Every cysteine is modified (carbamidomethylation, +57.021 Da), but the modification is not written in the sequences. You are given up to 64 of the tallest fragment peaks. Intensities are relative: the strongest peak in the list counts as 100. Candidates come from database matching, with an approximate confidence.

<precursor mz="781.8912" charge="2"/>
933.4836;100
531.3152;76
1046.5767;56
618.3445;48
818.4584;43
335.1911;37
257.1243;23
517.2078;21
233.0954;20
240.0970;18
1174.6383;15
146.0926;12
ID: MEQQIDSLSPVTSK
Reliability: 99%
Mods: none | Precursor mass error: +1.3 ppm | Bond coverage: 7 of 13 | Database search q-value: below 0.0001 | Protein: Polyribonucleotide nucleotidyltransferase (pnp, A0A4Y4B6L8) | Location: 402-415 | Order not shown by the fragments: M1-Q3, S7-L8, P10-V11, T12-K14
Identified fragments:
- y3, 335.1911
- y5, 531.3152
- y6, 618.3445
- y8, 818.4584
- y9, 933.4836
- y10, 1046.5767
- y11, 1174.6383
- b4, 517.2078
- a2, 233.0954
- QQ internal, 257.1243

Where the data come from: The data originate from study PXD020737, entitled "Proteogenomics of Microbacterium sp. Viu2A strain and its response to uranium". Sample from Microbacterium sp. Conditions of this sample: strain: Viu2A. Protein cleavage by trypsin. The measurements were made on Q Exactive HF.